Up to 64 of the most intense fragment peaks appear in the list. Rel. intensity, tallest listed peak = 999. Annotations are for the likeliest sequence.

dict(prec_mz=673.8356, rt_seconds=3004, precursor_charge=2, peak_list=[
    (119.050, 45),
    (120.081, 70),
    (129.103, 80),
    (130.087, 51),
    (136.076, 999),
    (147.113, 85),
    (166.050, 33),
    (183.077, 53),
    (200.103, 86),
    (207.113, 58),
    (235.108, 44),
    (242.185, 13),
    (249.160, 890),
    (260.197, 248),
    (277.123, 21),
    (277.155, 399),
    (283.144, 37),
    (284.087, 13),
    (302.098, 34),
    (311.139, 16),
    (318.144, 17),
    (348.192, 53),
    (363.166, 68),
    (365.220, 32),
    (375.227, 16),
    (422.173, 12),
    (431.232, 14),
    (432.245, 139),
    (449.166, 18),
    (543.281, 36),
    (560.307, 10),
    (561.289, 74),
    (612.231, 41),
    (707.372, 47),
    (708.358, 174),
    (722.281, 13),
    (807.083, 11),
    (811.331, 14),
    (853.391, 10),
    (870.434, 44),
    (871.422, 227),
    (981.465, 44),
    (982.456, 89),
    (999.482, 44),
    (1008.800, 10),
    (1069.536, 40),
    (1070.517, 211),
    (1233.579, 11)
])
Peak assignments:
m/z 136.076: imm(Y)
m/z 249.160: a2
m/z 277.155: b2
m/z 260.197: y2
m/z 871.422: y7
m/z 1070.517: y9
m/z 708.358: y6
m/z 432.245: y4
m/z 982.456: y8-17
m/z 200.103: internal-AQ
m/z 147.113: y1
m/z 129.103: y1-18
m/z 561.289: y5
m/z 120.081: imm(F)
m/z 363.166: internal-YAQ
m/z 207.113: internal-YA-28
m/z 348.192: b3
m/z 130.087: y1-17
m/z 999.482: y8
m/z 981.465: y8-18
m/z 235.108: internal-YA
m/z 283.144: internal-YF-28
m/z 543.281: y5-18
m/z 302.098: internal-Q[Deamidated]GD
m/z 449.166: internal-FQ[Deamidated]GD
m/z 375.227: y3
m/z 311.139: internal-YF
m/z 242.185: y2-18
m/z 1233.579: y10
Plausible peptides:
* LYAQYFQ[Deamidated]GDLK (confidence 99%)
Calculated mass: 1345.6554 Da; Precursor error: +0.9 ppm; Bond coverage: 10 of 10; Protein: [Pyruvate dehydrogenase (acetyl-transferring)] kinase isozyme 1, mitochondrial (PDK1, Q15118); Taxon: Homo sapiens; Precursor neutral mass: 1345.657 Da; Residues the ladder does not order: none

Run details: Material from Homo sapiens was analysed. Digestion protease: trypsin. Which fragmentation method? HCD.